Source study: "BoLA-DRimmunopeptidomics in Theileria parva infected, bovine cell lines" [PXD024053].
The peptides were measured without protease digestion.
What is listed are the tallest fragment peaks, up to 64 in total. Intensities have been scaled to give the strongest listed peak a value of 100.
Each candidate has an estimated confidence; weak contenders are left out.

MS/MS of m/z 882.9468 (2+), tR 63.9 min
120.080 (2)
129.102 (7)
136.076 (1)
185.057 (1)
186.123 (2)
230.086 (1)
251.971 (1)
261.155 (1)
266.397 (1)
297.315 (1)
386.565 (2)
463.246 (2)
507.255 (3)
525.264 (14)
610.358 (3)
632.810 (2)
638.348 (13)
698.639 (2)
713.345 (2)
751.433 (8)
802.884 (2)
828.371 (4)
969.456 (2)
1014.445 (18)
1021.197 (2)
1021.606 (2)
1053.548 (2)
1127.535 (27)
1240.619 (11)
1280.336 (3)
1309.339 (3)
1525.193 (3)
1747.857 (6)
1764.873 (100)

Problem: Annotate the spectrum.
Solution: {"129.102": "y1-H2O", "136.076": "imm. Y", "186.123": "internal GK", "261.155": "y2", "463.246": "y4", "507.255": "b5-H2O", "525.264": "b5", "610.358": "a6", "638.348": "b6", "713.345": "y6", "751.433": "b7", "828.371": "y7", "1014.445": "y8", "1127.535": "y9", "1240.619": "y10", "1764.873": "precursor"}

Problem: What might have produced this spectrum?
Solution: [Gln->pyro-Glu]-QDGKLIIWDSYTTNK
Probability: 99%

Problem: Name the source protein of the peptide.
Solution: Guanine nucleotide-binding protein G(I)/G(S)/G(T) subunit beta-2 (GNB2, P11017), residues 75 to 89; it is shared, with other genes numbering 2.

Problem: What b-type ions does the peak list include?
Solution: b5, b6 and b7.

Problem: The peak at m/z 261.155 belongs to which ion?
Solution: mz=261.155; ion=y2; description=the last 2 residues (NK), charge 1+